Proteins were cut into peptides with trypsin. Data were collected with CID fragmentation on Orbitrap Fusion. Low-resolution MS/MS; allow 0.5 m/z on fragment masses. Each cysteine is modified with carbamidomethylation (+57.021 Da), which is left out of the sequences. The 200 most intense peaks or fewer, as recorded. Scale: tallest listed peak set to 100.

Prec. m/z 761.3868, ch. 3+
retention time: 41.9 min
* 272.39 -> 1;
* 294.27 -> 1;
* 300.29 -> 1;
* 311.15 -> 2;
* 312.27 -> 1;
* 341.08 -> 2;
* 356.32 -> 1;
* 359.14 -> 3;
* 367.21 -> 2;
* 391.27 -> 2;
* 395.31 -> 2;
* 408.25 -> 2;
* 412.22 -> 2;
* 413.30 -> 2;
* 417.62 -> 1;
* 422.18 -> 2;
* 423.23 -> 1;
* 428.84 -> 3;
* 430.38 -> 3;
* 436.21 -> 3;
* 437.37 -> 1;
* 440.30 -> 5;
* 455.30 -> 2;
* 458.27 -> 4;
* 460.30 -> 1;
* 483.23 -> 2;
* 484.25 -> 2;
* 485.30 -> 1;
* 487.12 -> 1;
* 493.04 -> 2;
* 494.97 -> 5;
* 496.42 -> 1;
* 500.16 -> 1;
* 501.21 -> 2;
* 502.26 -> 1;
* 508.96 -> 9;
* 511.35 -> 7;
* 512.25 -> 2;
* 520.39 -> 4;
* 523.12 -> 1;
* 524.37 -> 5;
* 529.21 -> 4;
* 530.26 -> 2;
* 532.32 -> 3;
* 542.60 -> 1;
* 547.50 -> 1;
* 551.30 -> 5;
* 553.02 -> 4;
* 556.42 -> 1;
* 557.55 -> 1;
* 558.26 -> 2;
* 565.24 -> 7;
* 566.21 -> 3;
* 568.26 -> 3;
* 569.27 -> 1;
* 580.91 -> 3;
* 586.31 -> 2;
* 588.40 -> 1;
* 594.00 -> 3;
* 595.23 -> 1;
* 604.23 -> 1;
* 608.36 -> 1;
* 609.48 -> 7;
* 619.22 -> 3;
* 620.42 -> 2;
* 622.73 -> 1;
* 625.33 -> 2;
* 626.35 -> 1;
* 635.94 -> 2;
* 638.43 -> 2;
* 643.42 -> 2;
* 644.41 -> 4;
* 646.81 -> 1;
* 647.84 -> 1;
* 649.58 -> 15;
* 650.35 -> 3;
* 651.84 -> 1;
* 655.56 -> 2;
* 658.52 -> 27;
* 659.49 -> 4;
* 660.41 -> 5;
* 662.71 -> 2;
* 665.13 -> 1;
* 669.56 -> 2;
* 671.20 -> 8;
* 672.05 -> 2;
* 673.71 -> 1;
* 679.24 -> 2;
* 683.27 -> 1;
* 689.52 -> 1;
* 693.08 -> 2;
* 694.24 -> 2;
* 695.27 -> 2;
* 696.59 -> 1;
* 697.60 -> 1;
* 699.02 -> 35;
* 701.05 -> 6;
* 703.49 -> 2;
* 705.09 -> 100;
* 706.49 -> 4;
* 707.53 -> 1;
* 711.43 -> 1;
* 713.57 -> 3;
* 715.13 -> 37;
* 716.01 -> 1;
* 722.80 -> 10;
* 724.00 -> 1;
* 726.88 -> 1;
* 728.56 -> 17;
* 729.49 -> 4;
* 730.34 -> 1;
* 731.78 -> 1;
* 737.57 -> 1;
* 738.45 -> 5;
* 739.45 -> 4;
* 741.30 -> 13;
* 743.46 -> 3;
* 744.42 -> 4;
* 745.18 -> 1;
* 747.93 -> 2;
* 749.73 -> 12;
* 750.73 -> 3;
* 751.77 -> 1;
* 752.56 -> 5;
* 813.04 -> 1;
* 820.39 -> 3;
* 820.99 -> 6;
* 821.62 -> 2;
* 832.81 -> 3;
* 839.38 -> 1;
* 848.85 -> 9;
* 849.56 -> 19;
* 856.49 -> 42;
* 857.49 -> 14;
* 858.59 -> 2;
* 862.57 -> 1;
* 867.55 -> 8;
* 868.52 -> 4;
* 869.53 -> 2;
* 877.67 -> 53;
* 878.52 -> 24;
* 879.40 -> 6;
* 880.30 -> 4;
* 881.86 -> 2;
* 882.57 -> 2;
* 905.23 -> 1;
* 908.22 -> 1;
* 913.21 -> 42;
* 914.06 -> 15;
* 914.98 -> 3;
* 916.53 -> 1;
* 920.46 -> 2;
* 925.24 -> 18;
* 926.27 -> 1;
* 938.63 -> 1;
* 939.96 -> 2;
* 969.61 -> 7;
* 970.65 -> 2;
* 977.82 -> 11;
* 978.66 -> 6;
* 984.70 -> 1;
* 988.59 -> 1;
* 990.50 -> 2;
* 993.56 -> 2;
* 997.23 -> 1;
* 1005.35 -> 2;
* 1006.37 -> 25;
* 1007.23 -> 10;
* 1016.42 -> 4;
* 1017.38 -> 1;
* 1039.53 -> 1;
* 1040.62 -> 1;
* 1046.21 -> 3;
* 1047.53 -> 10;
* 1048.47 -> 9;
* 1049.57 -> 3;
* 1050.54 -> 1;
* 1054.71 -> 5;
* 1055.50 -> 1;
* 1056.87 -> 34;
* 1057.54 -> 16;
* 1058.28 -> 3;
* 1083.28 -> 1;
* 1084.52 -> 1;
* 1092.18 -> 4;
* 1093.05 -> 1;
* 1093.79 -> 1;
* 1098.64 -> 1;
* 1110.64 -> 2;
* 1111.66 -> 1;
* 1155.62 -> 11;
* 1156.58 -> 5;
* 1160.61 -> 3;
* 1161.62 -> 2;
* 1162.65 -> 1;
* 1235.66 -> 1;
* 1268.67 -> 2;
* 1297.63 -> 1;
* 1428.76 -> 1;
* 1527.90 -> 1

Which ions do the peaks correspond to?
| m/z | ion |
|---|---|
| 391.27 | y3+ |
| 440.30 | b5-H2O+ |
| 458.27 | b5+ |
| 511.35 | b6-H2O+ |
| 512.25 | b6-H2O+ isotope |
| 529.21 | b6+ |
| 568.26 | b7-H2O+ |
| 569.27 | b7-H2O+ isotope |
| 586.31 | b7+ |
| 619.22 | y5+ |
| 643.42 | b8+ |
| 649.58 | y11++ |
| 671.20 | y19+++ |
| 713.57 | y12++ |
| 728.56 | y21+++ |
| 820.39 | y14++ |
| 848.85 | y15++ |
| 877.67 | y16++ |
| 913.21 | y17++ |
| 977.82 | y18++ |
| 1006.37 | y19++ |
| 1047.53 | y9+ |
| 1054.71 | b21++ |
| 1056.87 | y20++ |
| 1092.18 | y21++ |
| 1160.61 | y10+ |
| 1161.62 | y10+ isotope |

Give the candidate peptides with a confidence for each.
VATGEAGGITQHIGAYHVETDR
Posterior probability: 0.99

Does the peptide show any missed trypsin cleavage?
The peptide contains none.

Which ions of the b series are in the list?
b5, b6, b7, b8 and b21.

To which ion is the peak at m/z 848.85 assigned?
The peak at m/z 848.85 is assigned to y15++, which represents the last 15 residues (GITQHIGAYHVETDR), charge 2+.